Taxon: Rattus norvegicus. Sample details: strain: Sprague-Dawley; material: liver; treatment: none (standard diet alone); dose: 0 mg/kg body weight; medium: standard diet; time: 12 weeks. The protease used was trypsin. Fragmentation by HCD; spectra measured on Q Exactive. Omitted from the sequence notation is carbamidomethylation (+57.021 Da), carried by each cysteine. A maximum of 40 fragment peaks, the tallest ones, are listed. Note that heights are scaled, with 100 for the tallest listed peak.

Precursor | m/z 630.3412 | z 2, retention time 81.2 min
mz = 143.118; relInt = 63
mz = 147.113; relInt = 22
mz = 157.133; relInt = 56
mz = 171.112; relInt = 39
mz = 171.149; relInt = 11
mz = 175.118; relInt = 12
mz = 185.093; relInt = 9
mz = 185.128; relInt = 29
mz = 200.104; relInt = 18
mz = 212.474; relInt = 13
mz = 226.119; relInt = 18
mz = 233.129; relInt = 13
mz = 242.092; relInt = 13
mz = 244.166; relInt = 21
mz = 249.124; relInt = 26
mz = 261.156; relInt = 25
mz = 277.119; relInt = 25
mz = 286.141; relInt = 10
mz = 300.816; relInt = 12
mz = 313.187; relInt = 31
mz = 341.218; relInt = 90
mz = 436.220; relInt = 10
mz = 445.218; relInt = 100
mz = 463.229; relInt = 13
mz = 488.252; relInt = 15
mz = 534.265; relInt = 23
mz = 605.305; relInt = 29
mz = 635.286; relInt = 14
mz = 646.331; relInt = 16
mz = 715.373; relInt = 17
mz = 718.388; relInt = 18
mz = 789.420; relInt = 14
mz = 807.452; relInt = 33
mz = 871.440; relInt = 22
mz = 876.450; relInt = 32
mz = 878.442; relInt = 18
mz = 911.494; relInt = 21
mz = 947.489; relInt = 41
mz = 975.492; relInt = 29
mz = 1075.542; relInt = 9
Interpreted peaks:
y1: 147.113
a2: 157.133
b2: 185.128
y3: 261.156
b3: 313.187
y4-H2O: 445.218
y4: 463.229
y5: 534.265
y6: 605.305
y7: 718.388
y8: 789.420
y9: 876.450
y10: 947.489
y11: 1075.542
Interpretation: ALQASALAAW(ox)GGK
Chance of being right: 90%
Other possibilities: none
Calculated mass: 1258.6670 Da
Explained intensity: 43%
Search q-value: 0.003
From protein: Fructose-bisphosphate aldolase B (Aldob, P00884)
Location: 305-317
Taxon: Rattus norvegicus
Order taken from the database: A1-L2